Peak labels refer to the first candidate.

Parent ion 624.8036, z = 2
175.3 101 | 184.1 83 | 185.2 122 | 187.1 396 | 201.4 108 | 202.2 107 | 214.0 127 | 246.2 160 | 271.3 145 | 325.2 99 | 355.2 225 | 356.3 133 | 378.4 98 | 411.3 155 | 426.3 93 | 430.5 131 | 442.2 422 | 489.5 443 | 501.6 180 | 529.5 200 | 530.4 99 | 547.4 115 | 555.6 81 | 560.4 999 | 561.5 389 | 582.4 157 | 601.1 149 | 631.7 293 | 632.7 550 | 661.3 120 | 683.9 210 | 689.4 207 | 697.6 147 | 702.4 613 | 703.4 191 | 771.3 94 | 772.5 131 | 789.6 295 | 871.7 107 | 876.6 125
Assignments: 175.3 y1 +R, 246.2 y2 +A, 489.5 y4 +EN, 560.4 y5 +A, 702.4 y7 +AA, 789.6 y8 +S, 876.6 y9 +S, 187.1 b2 +VS, 547.4 b5 +WSS, 689.4 b7 +AA, 772.5 y8-NH3, 355.2 b3-H2O, 442.2 b4-H2O, 529.5 b5-H2O, 561.5 y5 13C, 703.4 y7 13C
Peptide: VSWSSAAAENAR
Match probability: 99%
Formula: C52H81N17O19; Calculated mass: 1247.5895 Da; Matched intensity: 58%; Cleavages seen: 8 of 11; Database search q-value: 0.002; Protein: Cysteine-rich secretory protein 4 (Crisp4, E9PVG4); Residues: 109-120

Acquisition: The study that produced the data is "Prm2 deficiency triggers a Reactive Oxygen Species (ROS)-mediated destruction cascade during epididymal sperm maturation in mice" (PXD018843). The specimen is from Mus musculus. The proteins were cleaved with trypsin. Instrument: LTQ Orbitrap Elite, CID. MS2 resolution: low (0.5 m/z tolerance).